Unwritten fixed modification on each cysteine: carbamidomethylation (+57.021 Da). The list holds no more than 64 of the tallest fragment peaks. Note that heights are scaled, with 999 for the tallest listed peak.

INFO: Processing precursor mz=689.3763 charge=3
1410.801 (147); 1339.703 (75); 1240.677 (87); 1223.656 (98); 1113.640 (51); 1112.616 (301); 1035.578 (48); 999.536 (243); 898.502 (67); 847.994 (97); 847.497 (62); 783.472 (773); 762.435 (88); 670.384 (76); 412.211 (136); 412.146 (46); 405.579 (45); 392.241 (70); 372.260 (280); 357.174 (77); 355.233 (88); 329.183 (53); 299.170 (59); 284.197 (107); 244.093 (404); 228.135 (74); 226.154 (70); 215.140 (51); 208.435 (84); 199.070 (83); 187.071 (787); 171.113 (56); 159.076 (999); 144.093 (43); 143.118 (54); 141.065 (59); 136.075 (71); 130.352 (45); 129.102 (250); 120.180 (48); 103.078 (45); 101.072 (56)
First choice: DAGEGLLAVQITDPEGKPKK
Est. probability: 99%
Not ruled out: none close
PTMs: none; Chemical formula: C90H152N24O31; Share of listed intensity explained: 86%; Backbone bonds with an ion: 12 of 19; Organism: Homo sapiens; Observed mass: 2065.107 Da
Labelled peaks: y3 (372.260); y7 (783.472); y7(2+) (392.241); y8 (898.502); y9 (999.536); y10 (1112.616); y11 (1240.677); y12(2+) (670.384); y13 (1410.801); y14(2+) (762.435); y16(2+) (847.497); b2 (187.071); b3 (244.093); y1-H2O (129.102); y3-NH3 (355.233); y11-NH3 (1223.656); b5-H2O (412.146); a2 (159.076); int GL-CO (143.118); int GL (171.113); int IT (215.140); int KP (226.154); int VQ (228.135); int GLL (284.197); int AVQ (299.170); int GEGL (357.174); Imm-Q (101.072); y16(2+) iso1 (847.994)

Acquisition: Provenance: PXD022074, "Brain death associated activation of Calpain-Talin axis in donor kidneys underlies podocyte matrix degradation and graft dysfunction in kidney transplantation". Sample from Homo sapiens. Sample details: run type: fraction series; material: kidney cortex biopsy, pooled; fraction: gel slice 04. The sample was digested using trypsin. What were the spectra measured on? Q Exactive HF.